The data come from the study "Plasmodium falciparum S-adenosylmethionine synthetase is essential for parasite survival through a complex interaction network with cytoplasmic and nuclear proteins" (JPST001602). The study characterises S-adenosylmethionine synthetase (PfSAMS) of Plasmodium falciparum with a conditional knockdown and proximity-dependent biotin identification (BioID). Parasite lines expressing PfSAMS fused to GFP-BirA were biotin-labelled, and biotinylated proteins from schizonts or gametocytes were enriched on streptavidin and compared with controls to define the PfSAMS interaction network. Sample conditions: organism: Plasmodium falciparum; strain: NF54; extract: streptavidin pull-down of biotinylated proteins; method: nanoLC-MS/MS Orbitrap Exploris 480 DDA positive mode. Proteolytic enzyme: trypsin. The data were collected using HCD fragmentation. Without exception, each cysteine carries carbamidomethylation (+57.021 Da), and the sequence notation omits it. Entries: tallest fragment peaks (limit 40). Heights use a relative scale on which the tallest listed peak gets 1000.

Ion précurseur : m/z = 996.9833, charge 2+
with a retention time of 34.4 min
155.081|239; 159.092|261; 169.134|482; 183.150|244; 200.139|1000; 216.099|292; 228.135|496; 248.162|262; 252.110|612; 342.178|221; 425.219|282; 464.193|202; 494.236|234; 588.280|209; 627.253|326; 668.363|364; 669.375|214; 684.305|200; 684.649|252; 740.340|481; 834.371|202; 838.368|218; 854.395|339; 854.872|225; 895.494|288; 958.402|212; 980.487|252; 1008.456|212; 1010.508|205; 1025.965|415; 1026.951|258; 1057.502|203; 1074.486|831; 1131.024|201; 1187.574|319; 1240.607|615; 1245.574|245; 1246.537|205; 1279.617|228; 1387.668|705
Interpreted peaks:
200.139,a2
228.135,b2
248.162,y2
342.178,b3
425.219,b4-H2O
588.280,b5-H2O
668.363,y6
854.395,b7
895.494,y8
1010.508,y9
1240.607,y11
1387.668,y12
Assignment: NINTYFTEDNIGSYITK
Certainty: high
Modified residues: none
Molecular formula: C89H133N21O31
Calculated mass: 1991.9476 Da
Intensity explained: 38%
Cleavages seen: 9 of 16
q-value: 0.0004
Order not shown by the fragments: N1-I2, T4-Y5, N10-I11, G12-I15, T16-K17